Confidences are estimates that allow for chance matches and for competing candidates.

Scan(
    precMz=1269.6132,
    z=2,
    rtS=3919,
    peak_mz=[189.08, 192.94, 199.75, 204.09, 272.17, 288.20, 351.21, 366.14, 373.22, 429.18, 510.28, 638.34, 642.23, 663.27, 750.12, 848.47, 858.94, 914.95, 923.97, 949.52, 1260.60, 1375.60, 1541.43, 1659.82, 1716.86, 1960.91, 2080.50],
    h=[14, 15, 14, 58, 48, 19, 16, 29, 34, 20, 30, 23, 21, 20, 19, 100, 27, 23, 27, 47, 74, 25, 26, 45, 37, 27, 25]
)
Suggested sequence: ESTFLDEGPNEQEITPLQHTPR
Confidence in the match: fairly confident
Mods: none; Formula: C109H168N30O40; Error: +3.3 ppm; Cleavages seen: 7 of 21; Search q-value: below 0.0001; From protein: Microtubule-associated protein 1A (Map1a, Q9QYR6); Residues: 1698-1719; Protein's organism: Mus musculus; Measured neutral mass: 2537.212 Da
Peaks accounted for: y2 = 272.17, y3 = 373.22, y4 = 510.28, y5 = 638.34, y7 = 848.47, y15++ = 858.94, y16-NH3++ = 914.95, y8 = 949.52, p-H2O++ = 1260.60, y15 = 1716.86

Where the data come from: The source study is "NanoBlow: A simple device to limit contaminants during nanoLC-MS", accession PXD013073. Species: Mus musculus. Experimental condition: material: brain tryptic digest; dose: 100 ng peptide injected. Enzyme used for proteolysis: trypsin. Mass spectrometer Q Exactive, fragmentation HCD.